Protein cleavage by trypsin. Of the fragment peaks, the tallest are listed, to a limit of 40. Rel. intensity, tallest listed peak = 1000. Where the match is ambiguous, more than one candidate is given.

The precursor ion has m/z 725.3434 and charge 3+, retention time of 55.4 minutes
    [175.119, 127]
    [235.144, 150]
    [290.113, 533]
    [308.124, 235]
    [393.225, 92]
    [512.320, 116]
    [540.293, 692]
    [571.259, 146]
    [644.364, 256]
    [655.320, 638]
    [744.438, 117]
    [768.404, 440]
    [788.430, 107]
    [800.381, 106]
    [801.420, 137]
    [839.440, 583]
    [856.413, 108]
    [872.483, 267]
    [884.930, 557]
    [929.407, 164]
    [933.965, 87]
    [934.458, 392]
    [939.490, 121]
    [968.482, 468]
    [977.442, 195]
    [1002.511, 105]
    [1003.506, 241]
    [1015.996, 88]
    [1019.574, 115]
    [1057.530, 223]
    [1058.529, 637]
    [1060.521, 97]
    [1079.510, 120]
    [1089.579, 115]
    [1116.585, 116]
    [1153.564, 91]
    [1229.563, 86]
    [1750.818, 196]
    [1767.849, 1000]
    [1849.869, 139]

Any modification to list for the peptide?
No, none.

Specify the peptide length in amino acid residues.
The peptide is 19 residues long.

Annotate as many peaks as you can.
mz,ion
175.12,y1 +R
393.23,y3 +FA
540.29,y4 +F
655.32,y5 +D
768.40,y6 +I
839.44,y7 +A
968.48,y8 +E
1767.85,y15
933.97,y16^2 +V
308.12,b3 +GSY
977.44,b9
1079.51,y9-17
1750.82,y15-17
1849.87,y16-17
290.11,b3-18

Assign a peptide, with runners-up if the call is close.
GSYVGNRQDTQEAIDFFAR - 90%

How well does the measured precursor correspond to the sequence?
theoretical_mz=725.3469; error=-4.8 ppm.

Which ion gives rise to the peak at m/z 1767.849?
m/z: 1767.849 | Ion: y15 | Description: the last 15 residues (GNRQDTQEAIDFFAR), charge 1+